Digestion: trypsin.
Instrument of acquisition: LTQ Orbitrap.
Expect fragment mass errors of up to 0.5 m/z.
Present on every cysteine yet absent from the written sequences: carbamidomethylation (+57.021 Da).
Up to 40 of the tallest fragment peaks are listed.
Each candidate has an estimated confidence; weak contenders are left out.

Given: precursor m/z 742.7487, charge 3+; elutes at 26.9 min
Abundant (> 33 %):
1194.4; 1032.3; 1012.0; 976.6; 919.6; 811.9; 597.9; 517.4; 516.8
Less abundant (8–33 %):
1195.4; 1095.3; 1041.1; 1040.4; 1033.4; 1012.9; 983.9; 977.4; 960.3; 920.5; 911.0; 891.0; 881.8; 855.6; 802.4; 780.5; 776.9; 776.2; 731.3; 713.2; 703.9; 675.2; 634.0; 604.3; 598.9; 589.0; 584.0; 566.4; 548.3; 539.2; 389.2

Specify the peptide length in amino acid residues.
Peptide length = 21 residues.

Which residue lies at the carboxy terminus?
Residue: lysine (K).

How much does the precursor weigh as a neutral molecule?
First m/z − 1.00728, then × 3: 2225.224 Da.

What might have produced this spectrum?
NQVAFAHLTLVPFIASAGELK (high)

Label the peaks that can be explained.
y3 at 389.2; y10^2+ at 516.8; y5 at 517.4; b10-H2O^2+ at 539.2; b10^2+ at 548.3; y11^2+ at 566.4; b11-H2O^2+ at 589.0; b11^2+ at 597.9; y6 at 604.3; y7 at 675.2; b14^2+ at 776.9; b15^2+ at 811.9; b16^2+ at 855.6; b17^2+ at 891.0; b18^2+ at 919.6; y10 or b20-NH3^2+ at 1032.3; b20^2+ at 1040.4

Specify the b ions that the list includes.
b10, b11, b14, b15, b16, b17, b18 and b20.

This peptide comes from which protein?
CTP synthase (pyrG, B2U9C0, Ralstonia pickettii), residues 171 to 191.

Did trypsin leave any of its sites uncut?
None present.